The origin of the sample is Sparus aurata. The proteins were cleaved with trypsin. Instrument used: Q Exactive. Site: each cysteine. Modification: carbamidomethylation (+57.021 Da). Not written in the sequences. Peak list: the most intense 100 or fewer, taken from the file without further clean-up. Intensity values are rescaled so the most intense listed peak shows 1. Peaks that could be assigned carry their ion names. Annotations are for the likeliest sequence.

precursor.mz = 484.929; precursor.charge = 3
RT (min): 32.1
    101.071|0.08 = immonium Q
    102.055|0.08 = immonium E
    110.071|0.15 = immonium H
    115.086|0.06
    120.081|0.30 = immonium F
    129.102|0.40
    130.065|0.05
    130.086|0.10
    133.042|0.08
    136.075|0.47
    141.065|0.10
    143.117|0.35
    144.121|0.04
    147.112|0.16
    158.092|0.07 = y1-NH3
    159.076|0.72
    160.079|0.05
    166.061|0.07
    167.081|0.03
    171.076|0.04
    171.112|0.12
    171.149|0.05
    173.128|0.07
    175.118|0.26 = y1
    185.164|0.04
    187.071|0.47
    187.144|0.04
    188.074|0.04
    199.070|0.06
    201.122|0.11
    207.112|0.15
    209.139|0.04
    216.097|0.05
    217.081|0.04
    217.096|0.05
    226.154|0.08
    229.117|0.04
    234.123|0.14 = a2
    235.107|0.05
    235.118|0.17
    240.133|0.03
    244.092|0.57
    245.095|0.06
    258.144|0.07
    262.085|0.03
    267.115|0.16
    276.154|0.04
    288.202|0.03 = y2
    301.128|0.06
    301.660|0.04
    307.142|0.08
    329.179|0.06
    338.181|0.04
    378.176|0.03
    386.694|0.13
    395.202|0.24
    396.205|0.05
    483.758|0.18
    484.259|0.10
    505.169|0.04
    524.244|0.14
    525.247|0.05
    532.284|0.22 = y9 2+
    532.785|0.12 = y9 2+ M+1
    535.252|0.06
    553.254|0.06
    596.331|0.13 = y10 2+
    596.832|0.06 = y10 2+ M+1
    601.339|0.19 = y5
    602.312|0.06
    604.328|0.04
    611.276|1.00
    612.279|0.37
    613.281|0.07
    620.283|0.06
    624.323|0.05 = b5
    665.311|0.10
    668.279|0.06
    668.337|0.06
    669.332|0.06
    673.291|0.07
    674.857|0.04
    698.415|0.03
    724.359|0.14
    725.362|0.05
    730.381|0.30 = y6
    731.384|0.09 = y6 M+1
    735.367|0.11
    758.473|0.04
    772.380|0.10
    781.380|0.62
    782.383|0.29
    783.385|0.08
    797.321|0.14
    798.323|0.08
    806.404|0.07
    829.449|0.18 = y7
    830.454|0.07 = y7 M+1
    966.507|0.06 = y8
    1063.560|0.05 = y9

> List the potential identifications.
1. NFKPHVEGQQIR (99%)